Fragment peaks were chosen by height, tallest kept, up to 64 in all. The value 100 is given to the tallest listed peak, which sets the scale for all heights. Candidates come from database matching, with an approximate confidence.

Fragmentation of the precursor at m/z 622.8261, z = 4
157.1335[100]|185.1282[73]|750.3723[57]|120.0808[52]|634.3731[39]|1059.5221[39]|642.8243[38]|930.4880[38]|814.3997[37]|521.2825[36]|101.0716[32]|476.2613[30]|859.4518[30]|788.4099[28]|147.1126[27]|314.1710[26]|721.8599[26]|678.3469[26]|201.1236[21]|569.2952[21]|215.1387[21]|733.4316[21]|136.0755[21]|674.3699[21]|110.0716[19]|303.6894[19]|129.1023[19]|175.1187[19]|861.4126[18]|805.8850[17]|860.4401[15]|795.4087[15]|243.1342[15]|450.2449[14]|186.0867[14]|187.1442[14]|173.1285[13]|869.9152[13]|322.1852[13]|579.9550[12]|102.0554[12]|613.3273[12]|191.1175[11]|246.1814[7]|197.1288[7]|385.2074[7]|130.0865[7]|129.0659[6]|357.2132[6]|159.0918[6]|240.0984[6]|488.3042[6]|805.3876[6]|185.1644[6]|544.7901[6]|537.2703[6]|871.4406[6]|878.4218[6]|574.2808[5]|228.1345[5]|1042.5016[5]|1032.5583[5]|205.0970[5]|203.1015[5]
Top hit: AIHQALVQQGSAFADRPAFASFR
Probability correct: 0.99
Other contenders: none found
Molecular formula: C112H170N34O31
Calculated mass: 2487.2771 Da
Precursor error: -0.7 ppm
Bond coverage: 16 of 22
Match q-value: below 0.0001
Protein: Cytochrome P450 1B1 (CYP1B1, Q16678)
Location: 102-124
Measured neutral mass: 2487.275 Da
Order taken from the database: A1-I2, A14-D15, P17-A18, F19-F22
Interpreted peaks: a2 at 157.1335 | b2 at 185.1282 | y14++ at 750.3723 | imm F at 120.0808 | b6 at 634.3731 | y11++ at 642.8243 | y15++ at 814.3997 | b5 at 521.2825 | imm Q at 101.0716 | y8++ at 476.2613 | y5++ at 314.1710 | y13++ at 721.8599 | y12++ at 678.3469 | y10++ at 569.2952 | b7 at 733.4316 | imm H at 110.0716 | y1 at 175.1187 | y15-NH3++ at 805.8850 | y7 at 795.4087 | b4 at 450.2449 | internal QG at 186.0867 | y16-NH3++ at 869.9152 | b3 at 322.1852 | y15-H2O++ at 805.3876 | y16++ at 878.4218 | internal VQ at 228.1345

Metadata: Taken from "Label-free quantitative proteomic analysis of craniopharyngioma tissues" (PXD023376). The biological source of the sample is Homo sapiens. Conditions of this sample: material: tumor tissue; clinical group: adamantinomatous craniopharyngioma. The peptides come from proteins digested with trypsin. Instrument: Q Exactive Plus (fragmentation by HCD).